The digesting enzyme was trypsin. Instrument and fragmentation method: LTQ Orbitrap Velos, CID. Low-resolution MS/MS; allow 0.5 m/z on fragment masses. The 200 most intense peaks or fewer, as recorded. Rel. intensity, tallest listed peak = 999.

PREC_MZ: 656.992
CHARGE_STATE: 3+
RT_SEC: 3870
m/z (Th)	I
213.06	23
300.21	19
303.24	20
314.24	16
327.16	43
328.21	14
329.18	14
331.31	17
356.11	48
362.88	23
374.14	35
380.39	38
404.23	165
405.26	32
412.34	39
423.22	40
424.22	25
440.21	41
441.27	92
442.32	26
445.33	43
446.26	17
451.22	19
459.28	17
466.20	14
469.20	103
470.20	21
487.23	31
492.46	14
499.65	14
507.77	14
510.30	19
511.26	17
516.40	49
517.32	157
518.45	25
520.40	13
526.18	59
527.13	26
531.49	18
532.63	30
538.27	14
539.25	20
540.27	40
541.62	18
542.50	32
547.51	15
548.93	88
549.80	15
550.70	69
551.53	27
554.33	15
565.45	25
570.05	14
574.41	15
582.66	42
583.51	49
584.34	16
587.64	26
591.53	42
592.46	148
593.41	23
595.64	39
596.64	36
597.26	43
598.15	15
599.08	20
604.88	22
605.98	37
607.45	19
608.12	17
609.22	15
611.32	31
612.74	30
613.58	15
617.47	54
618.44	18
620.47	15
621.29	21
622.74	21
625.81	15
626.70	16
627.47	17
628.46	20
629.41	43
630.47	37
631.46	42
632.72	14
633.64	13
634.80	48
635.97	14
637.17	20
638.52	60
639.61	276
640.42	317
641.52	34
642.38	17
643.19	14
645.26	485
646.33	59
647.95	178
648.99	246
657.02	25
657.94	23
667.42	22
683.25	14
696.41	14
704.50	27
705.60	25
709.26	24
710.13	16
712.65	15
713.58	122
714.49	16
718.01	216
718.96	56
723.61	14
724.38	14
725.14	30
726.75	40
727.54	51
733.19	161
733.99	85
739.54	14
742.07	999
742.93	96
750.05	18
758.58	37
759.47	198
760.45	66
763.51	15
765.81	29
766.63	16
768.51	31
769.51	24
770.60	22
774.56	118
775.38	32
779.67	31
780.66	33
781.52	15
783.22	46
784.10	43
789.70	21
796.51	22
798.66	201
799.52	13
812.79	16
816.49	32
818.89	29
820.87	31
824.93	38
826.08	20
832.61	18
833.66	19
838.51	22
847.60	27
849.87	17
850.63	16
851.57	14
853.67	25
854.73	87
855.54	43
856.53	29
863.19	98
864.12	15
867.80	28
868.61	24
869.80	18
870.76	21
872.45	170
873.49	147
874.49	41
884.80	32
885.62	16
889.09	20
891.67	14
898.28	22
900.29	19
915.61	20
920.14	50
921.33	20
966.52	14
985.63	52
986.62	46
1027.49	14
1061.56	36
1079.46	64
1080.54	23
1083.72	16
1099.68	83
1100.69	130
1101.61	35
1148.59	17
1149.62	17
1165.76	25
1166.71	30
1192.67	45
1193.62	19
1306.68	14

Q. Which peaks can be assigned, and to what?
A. 356.11 = b(3)-H2O, 374.14 = b(3), 404.23 = y(3), 405.26 = y(3)+i, 469.20 = b(4)-H2O, 470.20 = b(4)-H2O+i, 487.23 = b(4), 517.32 = y(4), 518.45 = y(4)+i, 526.18 = b(5)-H2O, 527.13 = b(5)-H2O+i, 548.93 = y(9)^2, 592.46 = y(10)^2, 645.26 = y(5), 646.33 = y(5)+i, 648.99 = y(11)^2, 713.58 = y(12)^2, 718.01 = b(13)-H2O^2, 742.07 = y(13)^2, 759.47 = y(6), 760.45 = y(6)+i, 774.56 = b(14)-H2O^2, 798.66 = y(14)^2, 863.19 = y(15)^2, 872.45 = y(7)

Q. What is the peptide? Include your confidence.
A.
1) EDEIGELSHSLNQLTQR (near certain, 99%)